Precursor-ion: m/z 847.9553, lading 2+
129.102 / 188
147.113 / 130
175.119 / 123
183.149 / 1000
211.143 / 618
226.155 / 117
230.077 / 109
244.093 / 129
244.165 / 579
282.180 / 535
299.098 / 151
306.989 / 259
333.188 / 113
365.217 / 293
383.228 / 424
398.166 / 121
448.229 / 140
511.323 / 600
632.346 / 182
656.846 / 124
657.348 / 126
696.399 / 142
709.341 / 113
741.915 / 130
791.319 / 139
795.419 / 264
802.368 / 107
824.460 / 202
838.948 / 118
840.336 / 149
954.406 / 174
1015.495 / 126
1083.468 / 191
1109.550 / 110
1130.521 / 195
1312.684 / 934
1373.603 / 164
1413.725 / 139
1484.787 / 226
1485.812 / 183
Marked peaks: 147.113 y(1) +K, 244.165 y(2) +P, 511.323 y(5) +PGL, 696.399 y(7) +NA, 824.460 y(8) +Q, 1312.684 y(12), 656.846 y(12)++, 1413.725 y(13) +T, 211.143 b(2) +PI, 282.180 b(3) +A, 383.228 b(4) +T, 129.102 y(1)-H2O, 226.155 y(2)-H2O, 365.217 b(4)-H2O, 183.149 a(2), 838.948 precursor-H2O++, 657.348 y(12)++ 13C
Proposed sequence: PIATPDYIQNAPGLPK
How sure: 99%
Mods: none | Formula: C78H123N19O23 | Theoretical neutral mass: 1693.9039 Da | Precursor mass error: -4.6 ppm | Explained intensity: 64% | Backbone bonds with an ion: 8 of 15 | Protein: Acetyl-coenzyme A synthetase, cytoplasmic (ACSS2, Q9NR19) | Residues: 641-656 | Taxon: Homo sapiens | Neutral mass: 1693.896 Da

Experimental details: Biological source: Homo sapiens. Fragmented by HCD.